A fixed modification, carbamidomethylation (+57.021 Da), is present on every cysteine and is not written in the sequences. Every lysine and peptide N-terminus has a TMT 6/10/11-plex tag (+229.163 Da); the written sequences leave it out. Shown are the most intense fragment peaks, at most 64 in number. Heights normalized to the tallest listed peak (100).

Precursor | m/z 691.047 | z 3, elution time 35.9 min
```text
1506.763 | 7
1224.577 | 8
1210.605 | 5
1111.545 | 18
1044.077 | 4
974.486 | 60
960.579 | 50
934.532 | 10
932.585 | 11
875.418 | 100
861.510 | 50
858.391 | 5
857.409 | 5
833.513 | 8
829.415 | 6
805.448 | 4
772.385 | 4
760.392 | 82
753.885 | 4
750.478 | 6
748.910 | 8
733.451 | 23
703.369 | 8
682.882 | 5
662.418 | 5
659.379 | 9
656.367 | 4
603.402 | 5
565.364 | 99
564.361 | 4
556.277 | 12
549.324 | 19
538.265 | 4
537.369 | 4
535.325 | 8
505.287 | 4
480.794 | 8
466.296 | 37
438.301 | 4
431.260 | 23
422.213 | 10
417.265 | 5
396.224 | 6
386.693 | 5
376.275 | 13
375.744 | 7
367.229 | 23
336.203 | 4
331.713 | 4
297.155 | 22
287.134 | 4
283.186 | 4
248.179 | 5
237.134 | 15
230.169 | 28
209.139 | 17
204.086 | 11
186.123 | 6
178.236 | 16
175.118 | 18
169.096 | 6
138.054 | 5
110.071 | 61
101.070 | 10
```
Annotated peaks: 175.118 -> y1+ | 703.369 -> y7+ | 760.392 -> y8+ | 875.418 -> y9+ | 974.486 -> y10+ | 1111.545 -> y11+ | 556.277 -> y11++ | 1210.605 -> y12+ | 1506.763 -> y15+ | 753.885 -> y15++ | 367.229 -> b1+ | 466.296 -> b2+ | 565.364 -> b3+ | 283.186 -> b3++ | 662.418 -> b4+ | 331.713 -> b4++ | 733.451 -> b5+ | 861.510 -> b6+ | 431.260 -> b6++ | 960.579 -> b7+ | 480.794 -> b7++ | 549.324 -> b8++ | 656.367 -> b10++ | 748.910 -> b13++ | 805.448 -> b14++ | 287.134 -> y2-NH3+ | 857.409 -> y9-H2O+ | 858.391 -> y9-NH3+ | 438.301 -> a2+ | 537.369 -> a3+ | 833.513 -> a6+ | 932.585 -> a7+ | 169.096 -> int. PA | 209.139 -> int. VH-CO | 237.134 -> int. VH | 297.155 -> int. PAQ | 336.203 -> int. VHV | 396.224 -> int. VPAQ | 101.070 -> Imm-Q | 110.071 -> Imm-H | 230.169 -> whole tag
Rank 1: HVVPAQVHVN[+0.9840]GGALASER (99%)
Molecular formula: C87[13C]4H148N27[15N]O27 | Explained intensity: 85% | Bonds covered: 14 of 17 | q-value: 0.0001 | Organism: Felis catus | Observed mass: 2070.119 Da | Order not shown by the fragments: G12-A13, A15-E17

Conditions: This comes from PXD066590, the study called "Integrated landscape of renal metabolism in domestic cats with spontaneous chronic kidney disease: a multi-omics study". organism=Felis catus. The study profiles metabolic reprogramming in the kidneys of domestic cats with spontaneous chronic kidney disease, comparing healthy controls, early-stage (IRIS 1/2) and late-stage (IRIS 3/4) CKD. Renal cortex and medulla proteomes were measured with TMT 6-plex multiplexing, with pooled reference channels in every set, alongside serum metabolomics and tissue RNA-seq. Experimental condition: material: kidney cortex. Enzyme: trypsin. The instrument in this experiment was Orbitrap Fusion Lumos.